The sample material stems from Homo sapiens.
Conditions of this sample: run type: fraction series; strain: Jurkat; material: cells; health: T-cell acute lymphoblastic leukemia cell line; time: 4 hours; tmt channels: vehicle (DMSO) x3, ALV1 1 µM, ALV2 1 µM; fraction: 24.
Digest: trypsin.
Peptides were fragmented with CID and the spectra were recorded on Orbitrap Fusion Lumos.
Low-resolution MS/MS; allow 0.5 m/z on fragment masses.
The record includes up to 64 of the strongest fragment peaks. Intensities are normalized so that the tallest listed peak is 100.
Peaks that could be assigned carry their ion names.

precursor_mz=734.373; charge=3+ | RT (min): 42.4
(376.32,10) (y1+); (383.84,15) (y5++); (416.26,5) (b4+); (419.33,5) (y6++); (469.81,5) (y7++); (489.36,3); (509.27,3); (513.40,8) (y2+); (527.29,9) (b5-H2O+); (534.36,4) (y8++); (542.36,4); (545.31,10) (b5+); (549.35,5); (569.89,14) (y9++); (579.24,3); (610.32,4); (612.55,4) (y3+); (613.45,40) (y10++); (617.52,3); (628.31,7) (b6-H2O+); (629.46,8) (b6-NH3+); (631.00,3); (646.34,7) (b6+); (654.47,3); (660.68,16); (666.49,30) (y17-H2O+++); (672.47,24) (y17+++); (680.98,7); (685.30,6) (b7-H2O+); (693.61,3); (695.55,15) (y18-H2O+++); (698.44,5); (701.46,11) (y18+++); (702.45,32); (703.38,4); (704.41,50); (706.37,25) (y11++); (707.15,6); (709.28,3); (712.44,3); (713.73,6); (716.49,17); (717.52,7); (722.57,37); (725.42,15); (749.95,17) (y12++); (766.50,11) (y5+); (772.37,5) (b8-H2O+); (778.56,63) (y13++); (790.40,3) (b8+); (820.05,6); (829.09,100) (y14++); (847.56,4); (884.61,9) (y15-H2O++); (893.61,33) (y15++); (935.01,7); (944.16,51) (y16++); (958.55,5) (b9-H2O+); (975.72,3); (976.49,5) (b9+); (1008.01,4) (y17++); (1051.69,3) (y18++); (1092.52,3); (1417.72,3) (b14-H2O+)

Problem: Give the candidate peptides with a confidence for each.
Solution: VSQTETGSWSAETAPGVHK(tmt) [firm, 99%]

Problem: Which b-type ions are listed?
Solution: b4, b5, b6, b8 and b9.

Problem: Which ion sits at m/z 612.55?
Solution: mz=612.55; ion=y3+; description=the last 3 residues (VHK), charge 1+

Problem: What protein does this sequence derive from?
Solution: SH2 domain-containing protein 1A (SH2D1A, O60880), residues 56 to 74.

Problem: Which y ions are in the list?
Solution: y1, y2, y3, y5, y6, y7, y8, y9, y10, y11, y12, y13, y14, y15, y16, y17 and y18.